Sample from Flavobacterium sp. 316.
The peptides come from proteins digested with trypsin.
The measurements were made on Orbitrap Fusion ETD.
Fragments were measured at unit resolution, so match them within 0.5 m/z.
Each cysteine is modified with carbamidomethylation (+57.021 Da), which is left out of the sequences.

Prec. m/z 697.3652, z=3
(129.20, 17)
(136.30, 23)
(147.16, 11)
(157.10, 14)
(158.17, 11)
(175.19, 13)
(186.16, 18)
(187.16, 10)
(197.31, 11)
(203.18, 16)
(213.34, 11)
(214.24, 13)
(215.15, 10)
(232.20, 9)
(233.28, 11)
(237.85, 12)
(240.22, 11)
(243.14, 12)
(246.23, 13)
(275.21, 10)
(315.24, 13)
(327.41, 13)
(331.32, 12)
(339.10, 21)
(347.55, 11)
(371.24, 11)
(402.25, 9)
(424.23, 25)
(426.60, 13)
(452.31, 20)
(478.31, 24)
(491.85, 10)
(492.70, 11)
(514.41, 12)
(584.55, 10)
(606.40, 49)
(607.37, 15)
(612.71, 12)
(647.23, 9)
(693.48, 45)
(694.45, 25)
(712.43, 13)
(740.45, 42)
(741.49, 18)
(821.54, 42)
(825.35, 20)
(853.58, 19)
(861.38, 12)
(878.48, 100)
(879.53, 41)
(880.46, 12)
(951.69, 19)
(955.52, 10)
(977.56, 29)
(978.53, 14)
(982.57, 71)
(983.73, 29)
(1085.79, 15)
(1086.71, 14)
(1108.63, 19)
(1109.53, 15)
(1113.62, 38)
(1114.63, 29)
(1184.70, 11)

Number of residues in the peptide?
It has 20 residues.

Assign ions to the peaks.
175.19 → y(1) +R
232.20 → y(2) +G
331.32 → y(3) +V
478.31 → y(4) +F
275.21 → y(5)^2 +A
606.40 → y(6) +G
693.48 → y(7) +S
821.54 → y(8) +Q
878.48 → y(9) +G
977.56 → y(10) +V
1108.63 → y(11) +M
740.45 → b(7)
853.58 → b(8) +L
982.57 → b(9) +E
491.85 → b(9)^2
1113.62 → b(10) +M
186.16 → a(2)
712.43 → a(7)
157.10 → b(3)^2 or y(1)-18
607.37 → y(6) iso1
694.45 → y(7) iso1
741.49 → b(7) iso1
879.53 → y(9) iso1
978.53 → y(10) iso1
983.73 → b(9) iso1
1109.53 → y(11) iso1
1114.63 → b(10) iso1

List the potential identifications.
GRVIGEQLEMVGQSGAFVGR
Confidence: very high

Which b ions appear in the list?
b7, b8, b9 and b10.

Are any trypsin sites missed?
The missed-cleavage count is 1, with no cut after R2.

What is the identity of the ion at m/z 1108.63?
For m/z 1108.63, the assignment is y(11): the last 11 residues (MVGQSGAFVGR), charge 1+.